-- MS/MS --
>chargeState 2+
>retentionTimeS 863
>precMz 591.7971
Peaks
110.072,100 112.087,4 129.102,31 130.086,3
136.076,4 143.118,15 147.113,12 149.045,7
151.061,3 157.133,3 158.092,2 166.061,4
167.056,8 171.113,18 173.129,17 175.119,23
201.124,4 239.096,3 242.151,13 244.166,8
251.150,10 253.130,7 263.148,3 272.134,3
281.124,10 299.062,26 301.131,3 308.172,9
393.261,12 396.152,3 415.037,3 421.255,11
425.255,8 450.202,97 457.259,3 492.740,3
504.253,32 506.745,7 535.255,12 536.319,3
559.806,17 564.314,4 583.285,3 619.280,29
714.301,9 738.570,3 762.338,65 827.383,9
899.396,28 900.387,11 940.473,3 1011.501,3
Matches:
- LGIHE[+14.0157]DSQNR - 90%
Modified residues: methylation on E5; Theoretical neutral mass: 1181.5789 Da; Mass error: +0.6 ppm; Matched intensity: 70%; Backbone bonds with an ion: 7 of 9; Order not fixed by the main ion series: S7-N9
Fragment matches:
Imm-H	110.072
Imm-R-NH3	112.087
a2	143.118
y1-NH3	158.092
b2	171.113
y1	175.119
int. IH	251.150
int. HE[+14.0157]-CO	253.130
y2-NH3	272.134
int. HE[+14.0157]	281.124
int. GIH	308.172
a4	393.261
int. HE[+14.0157]D	396.152
b4	421.255
y7++	450.202
y4	504.253
y8++	506.745
y9++	535.255
a5	536.319
b5	564.314
precursor-NH3++	583.285
y5	619.280
y6	762.338
y7	899.396

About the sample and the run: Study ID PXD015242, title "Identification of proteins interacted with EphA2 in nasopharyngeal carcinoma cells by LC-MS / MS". The sample analysed here came from Homo sapiens. Recorded for this sample: strain: 5-8F nasopharyngeal carcinoma cell line; material: cell lysate; health: nasopharyngeal carcinoma; extract: anti-EphA2 co-immunoprecipitate, SDS-PAGE in-gel tryptic digest. The proteins were cleaved with trypsin. Mass spectrometer Q Exactive, fragmentation HCD.